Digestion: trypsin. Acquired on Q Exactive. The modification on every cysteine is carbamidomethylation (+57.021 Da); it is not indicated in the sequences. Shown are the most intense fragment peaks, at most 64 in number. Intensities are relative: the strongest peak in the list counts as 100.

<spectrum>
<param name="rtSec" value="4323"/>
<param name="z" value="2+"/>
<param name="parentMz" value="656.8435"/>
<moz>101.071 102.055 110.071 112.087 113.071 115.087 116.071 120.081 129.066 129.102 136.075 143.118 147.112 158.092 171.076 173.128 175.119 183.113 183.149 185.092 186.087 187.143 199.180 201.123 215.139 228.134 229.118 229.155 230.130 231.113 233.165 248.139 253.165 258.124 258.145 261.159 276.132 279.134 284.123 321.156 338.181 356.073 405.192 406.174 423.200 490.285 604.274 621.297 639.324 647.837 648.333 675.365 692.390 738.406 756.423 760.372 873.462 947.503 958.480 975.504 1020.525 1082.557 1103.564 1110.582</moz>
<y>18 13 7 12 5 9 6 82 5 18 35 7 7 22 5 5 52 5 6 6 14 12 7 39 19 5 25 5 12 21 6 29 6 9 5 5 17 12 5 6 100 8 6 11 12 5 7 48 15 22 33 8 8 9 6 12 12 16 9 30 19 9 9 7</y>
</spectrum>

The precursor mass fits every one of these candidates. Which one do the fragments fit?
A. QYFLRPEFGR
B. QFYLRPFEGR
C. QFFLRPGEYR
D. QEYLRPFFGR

Select C (QFFLRPGEYR). The counts of b and y ions that match are 1 for A, 2 for B, 7 for C and 1 for D.

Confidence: 0.99
Peak labels:
| m/z | ion |
|---|---|
| 101.071 | a1 |
| 102.055 | immonium E |
| 112.087 | immonium R-NH3 |
| 120.081 | immonium F |
| 136.075 | immonium Y |
| 158.092 | y1-NH3 |
| 175.119 | y1 |
| 233.165 | int(FL-CO) |
| 248.139 | a2 |
| 258.124 | b2-H2O |
| 261.159 | int(FL) |
| 276.132 | b2 |
| 284.123 | int(PGE) |
| 321.156 | y2-NH3 |
| 338.181 | y2 |
| 405.192 | b3-H2O |
| 406.174 | b3-NH3 |
| 423.200 | b3 |
| 604.274 | y5-NH3 |
| 621.297 | y5 |
| 647.837 | parent-H2O++ |
| 648.333 | parent-NH3++ |
| 675.365 | b5-NH3 |
| 692.390 | b5 |
| 760.372 | y6-NH3 |
| 873.462 | y7-NH3 |
| 947.503 | a8 |
| 958.480 | b8-NH3 |
| 975.504 | b8 |
| 1020.525 | y8-NH3 |